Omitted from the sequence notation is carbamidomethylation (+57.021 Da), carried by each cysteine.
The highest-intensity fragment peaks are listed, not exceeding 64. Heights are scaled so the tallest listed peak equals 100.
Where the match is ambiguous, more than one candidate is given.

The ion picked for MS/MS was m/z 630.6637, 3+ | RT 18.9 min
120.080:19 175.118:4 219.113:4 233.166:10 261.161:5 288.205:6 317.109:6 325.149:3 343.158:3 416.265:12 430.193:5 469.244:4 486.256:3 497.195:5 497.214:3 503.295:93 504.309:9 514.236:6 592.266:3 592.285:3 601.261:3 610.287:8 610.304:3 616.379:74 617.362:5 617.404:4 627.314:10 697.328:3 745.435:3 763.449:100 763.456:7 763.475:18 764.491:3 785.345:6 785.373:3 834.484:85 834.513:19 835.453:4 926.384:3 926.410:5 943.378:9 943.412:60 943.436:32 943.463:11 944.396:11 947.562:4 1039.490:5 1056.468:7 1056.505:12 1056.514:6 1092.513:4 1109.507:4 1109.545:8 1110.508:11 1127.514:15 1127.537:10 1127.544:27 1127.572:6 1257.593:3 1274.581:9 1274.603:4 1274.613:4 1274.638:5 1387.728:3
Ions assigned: 175.118 = y1, 288.205 = y2, 416.265 = y3, 503.295 = y4, 616.379 = y5, 763.449 = y6, 834.484 = y7, 947.562 = y8, 343.158 = b4, 514.236 = b6, 627.314 = b7, 943.412 = b10, 1056.505 = b11, 1127.537 = b12, 1274.603 = b13, 745.435 = y6-H2O, 325.149 = b4-H2O, 497.195 = b6-NH3, 610.287 = b7-NH3, 697.328 = b8-NH3, 926.384 = b10-NH3, 1039.490 = b11-NH3, 1109.507 = b12-H2O, 1110.508 = b12-NH3, 1257.593 = b13-NH3, 219.113 = int. AF, 233.166 = int. FL-CO, 261.161 = int. FL, 317.109 = int. SND, 430.193 = int. LSND, 469.244 = int. PSGNL, 120.080 = F immonium
Peptide matches:
1. TGPSGNLSNDLAFLSQLR, 0.99
Mods: none; Elemental formula: C81H132N24O28; Monoisotopic mass: 1888.9643 Da; Share of listed intensity explained: 69%; Bonds covered: 11 of 17; Protein match: Major antigen (A0A0K0ES28); Taxon: Strongyloides stercoralis; Measured neutral mass: 1888.969 Da

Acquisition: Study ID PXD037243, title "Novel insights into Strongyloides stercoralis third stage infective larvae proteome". The sample under study is from Strongyloides stercoralis. Experimental condition: material: infective third-stage larvae (iL3); time: 3 days agar plate culture; extract: RapiGest SF in TEAB lysate, tryptic digest. Cleaved with trypsin. The mass spectrometer was TripleTOF 5600.